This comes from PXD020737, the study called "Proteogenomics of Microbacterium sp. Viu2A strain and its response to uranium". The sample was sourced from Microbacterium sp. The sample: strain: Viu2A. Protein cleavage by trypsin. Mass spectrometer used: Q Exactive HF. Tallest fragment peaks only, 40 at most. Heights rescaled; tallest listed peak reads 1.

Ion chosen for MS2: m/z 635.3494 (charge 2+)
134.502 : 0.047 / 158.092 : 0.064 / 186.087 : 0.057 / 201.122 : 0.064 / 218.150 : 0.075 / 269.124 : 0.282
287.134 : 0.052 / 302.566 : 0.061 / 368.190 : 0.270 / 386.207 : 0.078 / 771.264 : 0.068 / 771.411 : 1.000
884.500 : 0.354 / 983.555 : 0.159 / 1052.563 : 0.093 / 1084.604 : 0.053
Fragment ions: {"y8": 771.41, "y9 +L": 884.50, "y10 +V": 983.56, "y11 +T": 1084.60, "b2 +NA": 186.09, "b3 +T": 287.13, "b4 +V": 386.21, "b3-H2O": 269.12, "b4-H2O": 368.19, "a2": 158.09, "internal TV": 201.12}
Best candidate: NATVLPASNAVGR (prob. 0.90)
PTMs: none; Monoisotopic mass: 1268.6837 Da; Precursor mass error: +0.4 ppm; Backbone bonds with an ion: 4 of 12; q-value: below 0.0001; Residues the ladder does not order: N1-A2, P6-R13